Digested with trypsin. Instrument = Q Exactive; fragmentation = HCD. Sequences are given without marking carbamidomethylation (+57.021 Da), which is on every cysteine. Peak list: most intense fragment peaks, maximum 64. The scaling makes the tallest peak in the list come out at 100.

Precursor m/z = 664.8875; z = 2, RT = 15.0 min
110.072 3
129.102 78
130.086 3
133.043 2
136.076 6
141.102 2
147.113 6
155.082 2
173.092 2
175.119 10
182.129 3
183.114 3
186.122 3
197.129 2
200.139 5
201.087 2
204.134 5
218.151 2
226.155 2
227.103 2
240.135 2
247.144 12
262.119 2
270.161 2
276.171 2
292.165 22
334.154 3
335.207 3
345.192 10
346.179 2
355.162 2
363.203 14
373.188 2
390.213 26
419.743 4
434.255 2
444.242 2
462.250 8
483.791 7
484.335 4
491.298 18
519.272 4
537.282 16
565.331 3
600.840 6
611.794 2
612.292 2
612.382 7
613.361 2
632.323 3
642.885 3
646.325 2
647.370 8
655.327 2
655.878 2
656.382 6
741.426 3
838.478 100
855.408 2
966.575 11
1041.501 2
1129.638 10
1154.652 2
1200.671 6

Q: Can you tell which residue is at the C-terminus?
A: The residue is arginine (R).

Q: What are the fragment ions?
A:
136.076: Y immonium
175.119: y1
182.129: b2-H2O
183.114: b2-NH3
200.139: b2
226.155: internal KP
227.103: internal PE
292.165: internal YK
335.207: a3
345.192: b3-H2O
346.179: b3-NH3
355.162: internal PEQ
363.203: b3
419.743: y7++
483.791: y8++
491.298: b4
600.840: y10++
612.382: y5
655.878: precursor-H2O++
741.426: y6
838.478: y7
966.575: y8
1129.638: y9
1154.652: b10
1200.671: y10

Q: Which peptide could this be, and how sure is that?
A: {"KAYKPEQPLVR": 0.99}

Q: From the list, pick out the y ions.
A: y1, y5, y6, y7, y8, y9 and y10.

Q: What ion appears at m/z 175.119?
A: m/z 175.119, ion y1, the last residue (R), charge 1+.

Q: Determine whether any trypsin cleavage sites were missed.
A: Yes: after K1 (1 in all).